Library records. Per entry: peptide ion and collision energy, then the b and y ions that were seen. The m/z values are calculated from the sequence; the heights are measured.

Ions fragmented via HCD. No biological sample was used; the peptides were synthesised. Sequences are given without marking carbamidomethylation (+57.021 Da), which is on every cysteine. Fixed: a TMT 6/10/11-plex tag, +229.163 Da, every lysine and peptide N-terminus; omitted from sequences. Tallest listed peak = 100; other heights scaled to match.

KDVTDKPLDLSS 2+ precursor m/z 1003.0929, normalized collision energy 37
193.082	1	y2
587.428	17	b1
631.330	4	y6
687.932	26	b6 2+
702.455	43	b2
736.458	7	b7 2+
793.000	12	b8 2+
801.523	11	b3
850.513	100	b9 2+
902.571	6	b4
907.056	6	b10 2+
950.572	6	b11 2+
988.588	27	y7
1017.598	70	b5
1103.615	2	y8
1204.662	3	y9
1374.856	2	b6
1418.758	2	y11

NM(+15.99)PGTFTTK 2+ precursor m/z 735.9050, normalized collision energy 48
344.213	100	b1
376.276	33	y1
477.323	21	y2
491.249	2	b2
564.302	1	y8 2+
578.371	14	y3
725.440	9	y4
826.487	2	y5
883.509	2	y6
980.561	4	y7

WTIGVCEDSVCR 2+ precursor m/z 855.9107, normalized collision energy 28
175.119	21	y1
335.150	6	y2
416.250	46	b1
434.218	3	y3
517.297	37	b2
521.250	100	y4
630.381	27	b3
636.277	15	y5
687.403	14	b4
765.320	3	y6
786.471	23	b5
925.350	13	y7
946.502	5	b6
1024.419	4	y8
1075.544	6	b7
1081.440	25	y9
1190.571	32	b8
1194.524	11	y10
1277.603	6	b9
1295.572	23	y11
1376.672	4	b10
1536.702	2	b11

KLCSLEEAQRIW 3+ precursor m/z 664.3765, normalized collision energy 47
205.097	29	y1
294.218	49	b1 2+
318.181	7	y2
350.760	20	b2 2+
430.775	67	b3 2+
474.282	94	y3
530.833	49	b5 2+
587.428	28	b1
595.354	100	b6 2+
602.341	9	y4
659.876	60	b7 2+
673.378	36	y5
695.394	10	b8 2+
700.512	7	b2
759.424	4	b9 2+
802.421	22	y6
931.463	12	y7
947.575	5	b4
1044.547	7	y8
1131.579	9	y9
1189.702	10	b6
1291.610	5	y10
1404.694	5	y11

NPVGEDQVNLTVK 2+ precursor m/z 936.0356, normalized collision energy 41
344.213	100	b1
376.276	53	y1
441.266	27	b2
475.344	22	y2
540.334	22	b3
576.392	23	y3
597.356	9	b4
689.476	10	y4
726.398	9	b5
803.519	12	y5
841.425	22	b6
902.587	4	y6
969.484	12	b7
1030.646	3	y7
1068.552	4	b8
1145.673	1	y8
1182.595	5	b9
1331.737	2	y10
1527.858	1	y12

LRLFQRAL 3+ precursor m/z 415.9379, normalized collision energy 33
132.102	40	y1
203.139	10	y2
250.181	60	b2 2+
317.687	10	y5 2+
343.254	30	b1
359.240	30	y3
380.258	50	b4 2+
444.287	50	b5 2+
452.280	20	y7 2+
487.299	100	y4
634.367	80	y5
747.451	40	y6

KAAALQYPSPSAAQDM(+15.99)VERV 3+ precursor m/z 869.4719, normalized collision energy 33
274.187	2	y2
329.736	1	b2 2+
365.255	4	b3 2+
400.773	13	b4 2+
403.230	1	y3
457.315	22	b5 2+
502.298	1	y4
521.345	100	b6 2+
587.428	3	b1
602.876	48	b7 2+
609.793	12	y11 2+
649.334	3	y5
651.403	1	b8 2+
653.309	2	y12 2+
658.465	1	b2
694.919	9	b9 2+
701.835	5	y13 2+
729.502	3	b3
764.361	2	y6
783.367	3	y14 2+
786.961	1	b11 2+
800.539	6	b4
892.419	2	y7
913.624	8	b5
963.456	3	y8
1034.494	2	y9
1041.682	14	b6
1121.526	2	y10
1204.745	9	b7
1218.578	7	y11
1305.610	3	y12
1388.830	1	b9
1402.663	10	y13

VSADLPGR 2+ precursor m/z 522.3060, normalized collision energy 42
175.119	46	y1
232.140	4	y2
329.193	31	y3
329.239	23	b1
416.271	11	b2
442.277	100	y4
487.308	8	b3
557.304	3	y5
602.335	84	b4
628.341	1	y6
715.419	14	b5

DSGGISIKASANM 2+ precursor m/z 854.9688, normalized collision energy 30
150.058	2	y1
264.101	5	y2
345.197	75	b1
432.229	15	b2
489.251	9	b3
546.272	18	b4
608.869	65	b8 2+
644.387	49	b9 2+
659.356	29	b5
687.903	66	b10 2+
723.422	57	b11 2+
746.388	23	b6
780.443	100	b12 2+
850.465	32	y6
859.472	19	b7
963.549	6	y7
1050.582	19	y8
1163.666	4	y9
1220.687	5	y10
1277.708	7	y11
1364.740	15	y12

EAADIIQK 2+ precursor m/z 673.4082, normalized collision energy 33
359.213	45	b1
376.276	55	y1
430.250	23	b2
501.287	15	b3
504.334	50	y2
616.314	100	b4
617.418	39	y3
729.398	43	b5
730.502	56	y4
842.482	43	b6
845.529	21	y5
916.567	22	y6
970.541	26	b7
987.604	32	y7

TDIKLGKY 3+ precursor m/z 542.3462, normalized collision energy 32
331.218	8	b1
446.245	59	b2
458.797	15	b4 2+
515.339	15	b5 2+
533.855	17	y5 2+
539.339	4	y2
543.850	5	b6 2+
559.329	6	b3
590.397	100	y6 2+
596.361	19	y3
647.910	16	y7 2+
709.445	12	y4
1294.813	2	y7

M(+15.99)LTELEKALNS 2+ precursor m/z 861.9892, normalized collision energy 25
377.206	20	b1
490.290	10	b2
660.386	30	b7 2+
695.904	30	b8 2+
752.446	100	b9 2+
761.472	30	y5
809.468	100	b10 2+
833.464	20	b5
962.507	10	b6
1003.599	10	y7
1346.773	10	y10

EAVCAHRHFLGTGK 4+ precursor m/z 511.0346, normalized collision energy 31
217.152	1	y2 2+
267.676	4	y3 2+
351.854	1	b7 3+
359.213	2	b1
376.276	11	y1
397.540	20	b8 3+
427.917	3	y9 3+
430.250	12	b2
433.297	53	y2
446.563	34	b9 3+
484.257	25	b10 3+
494.793	1	y7 2+
503.264	17	b11 3+
504.940	1	y11 3+
527.277	19	b7 2+
529.318	14	b3
534.345	24	y3
536.947	5	b12 3+
555.954	2	b13 3+
561.642	1	y13 3+
572.843	8	y8 2+
591.366	100	y4
595.806	100	b8 2+
641.372	15	y9 2+
669.340	47	b9 2+
676.891	13	y10 2+
689.349	6	b4
704.450	16	y5
725.882	11	b10 2+
754.393	19	b11 2+
756.906	9	y11 2+
760.386	7	b5
851.519	2	y6
897.445	1	b6
988.578	1	y7

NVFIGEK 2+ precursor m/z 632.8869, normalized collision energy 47
344.213	100	b1
376.276	24	y1
443.282	52	b2
505.318	6	y2
562.340	35	y3
590.350	32	b3
675.424	12	y4
703.434	4	b4
760.456	3	b5
822.492	5	y5
889.498	2	b6
921.561	1	y6